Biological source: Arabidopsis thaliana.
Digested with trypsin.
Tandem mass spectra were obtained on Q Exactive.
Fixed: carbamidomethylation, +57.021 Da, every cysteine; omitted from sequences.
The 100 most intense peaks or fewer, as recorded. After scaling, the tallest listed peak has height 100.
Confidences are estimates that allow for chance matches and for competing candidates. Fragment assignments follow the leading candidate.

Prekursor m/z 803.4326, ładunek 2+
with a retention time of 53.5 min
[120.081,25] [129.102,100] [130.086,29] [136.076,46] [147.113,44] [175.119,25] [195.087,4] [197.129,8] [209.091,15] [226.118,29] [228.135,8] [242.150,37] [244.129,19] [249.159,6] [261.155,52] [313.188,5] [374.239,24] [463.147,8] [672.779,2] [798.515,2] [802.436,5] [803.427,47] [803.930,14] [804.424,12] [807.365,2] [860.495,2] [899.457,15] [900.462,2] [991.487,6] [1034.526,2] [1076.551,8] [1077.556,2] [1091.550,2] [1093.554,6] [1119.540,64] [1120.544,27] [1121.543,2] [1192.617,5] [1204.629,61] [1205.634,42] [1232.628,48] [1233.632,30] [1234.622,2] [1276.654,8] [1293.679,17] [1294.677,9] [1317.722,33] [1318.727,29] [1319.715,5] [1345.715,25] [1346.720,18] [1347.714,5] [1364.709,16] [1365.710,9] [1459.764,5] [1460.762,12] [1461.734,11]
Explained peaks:
y1+ +K: 147.113
y2+ +N: 261.155
y3+ +L: 374.239
y9+: 1093.554
y10+ +V: 1192.617
y11+ +T: 1293.679
y12+ +A: 1364.709
b3+ +GAL: 242.150
b4+ +A: 313.188
b9+: 899.457
b11+ +YG: 1119.540
b12+ +I: 1232.628
b13+ +L: 1345.715
b14+ +N: 1459.764
y1-H2O+: 129.102
y1-NH3+: 130.086
y2-NH3+: 244.129
y11-NH3+: 1276.654
y13-NH3+: 1460.762
a11+: 1091.550
a12+: 1204.629
a13+: 1317.722
parent++: 803.427
int LN: 228.135
imm Y: 136.076
parent++ isotope: 803.930
b9+ isotope: 900.462
b11+ isotope: 1120.544
b11+ 2nd isotope: 1121.543
a12+ isotope: 1205.634
b12+ isotope: 1233.632
y11+ isotope: 1294.677
a13+ isotope: 1318.727
b13+ isotope: 1346.720
b13+ 2nd isotope: 1347.714
y12+ isotope: 1365.710
Candidates, best first:
#1 GALATVDRDYGILNK [near certain, 99%]
Precursor mass error: -1.0 ppm
Explained intensity: 83%
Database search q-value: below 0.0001
Order not shown by the fragments: G1-L3, D7-D9, Y10-G11